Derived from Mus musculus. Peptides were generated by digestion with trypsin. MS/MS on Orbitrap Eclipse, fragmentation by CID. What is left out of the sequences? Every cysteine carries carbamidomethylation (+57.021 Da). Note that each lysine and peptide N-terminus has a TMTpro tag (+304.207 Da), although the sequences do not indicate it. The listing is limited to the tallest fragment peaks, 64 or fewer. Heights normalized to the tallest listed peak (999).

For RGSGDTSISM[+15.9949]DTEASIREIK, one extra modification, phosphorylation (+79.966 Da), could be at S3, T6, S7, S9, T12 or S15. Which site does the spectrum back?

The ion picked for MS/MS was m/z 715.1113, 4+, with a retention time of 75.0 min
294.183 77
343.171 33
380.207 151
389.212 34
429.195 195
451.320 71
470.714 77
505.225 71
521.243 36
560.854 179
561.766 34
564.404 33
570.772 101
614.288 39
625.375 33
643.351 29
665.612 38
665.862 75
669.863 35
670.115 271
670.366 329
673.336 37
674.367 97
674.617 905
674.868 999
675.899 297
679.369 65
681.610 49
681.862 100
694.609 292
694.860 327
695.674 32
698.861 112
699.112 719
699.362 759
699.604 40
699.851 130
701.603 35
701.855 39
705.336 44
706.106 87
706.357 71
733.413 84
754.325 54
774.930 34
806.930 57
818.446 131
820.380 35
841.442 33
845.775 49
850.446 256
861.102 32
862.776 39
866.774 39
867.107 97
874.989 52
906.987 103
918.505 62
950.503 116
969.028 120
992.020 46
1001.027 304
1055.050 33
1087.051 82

RGS[+79.9663]GDTSISM[+15.9949]DTEASIREIK, modified at S3. For b5²⁺ at 429.195, y15²⁺ at 1001.027 and y17²⁺ at 1087.051, S3 gives a match and placement on T6 gives none. There is a fit between b5²⁺ at 429.195, y14²⁺ at 950.503 and y15²⁺ at 1001.027 and S3, and none between b5²⁺ at 429.195, y14²⁺ at 950.503 and y15²⁺ at 1001.027 and S7. Judged by b5²⁺ at 429.195, y12²⁺ at 850.446 and y15²⁺ at 1001.027, the fit is to S3 and not to S9.

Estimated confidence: almost certain
Ion assignments: 294.18 is b3-H3PO4²⁺, 343.17 is b3²⁺, 380.21 is b5-H3PO4²⁺, 429.20 is b5²⁺, 451.32 is y1, 470.71 is b6-H2O²⁺, 560.85 is y7²⁺, 564.40 is y2, 570.77 is b8-H2O²⁺, 614.29 is b9-H2O²⁺, 625.38 is y8²⁺, 675.90 is y9²⁺, 699.11 is precursor-CH4SO⁴⁺, 699.36 is precursor-CH4SO⁴⁺ 13C, 705.34 is b11-H3PO4²⁺, 733.41 is y10²⁺, 754.33 is b11²⁺, 774.93 is y11-CH4SO²⁺, 806.93 is y11²⁺, 818.45 is y12-CH4SO²⁺, 820.38 is b13-H3PO4²⁺, 841.44 is y12-H2O²⁺, 850.45 is y12²⁺, 874.99 is y13-CH4SO²⁺, 906.99 is y13²⁺, 918.51 is y14-CH4SO²⁺, 950.50 is y14²⁺, 969.03 is y15-CH4SO²⁺, 992.02 is y15-H2O²⁺, 1001.03 is y15²⁺, 1055.05 is y17-CH4SO²⁺, 1087.05 is y17²⁺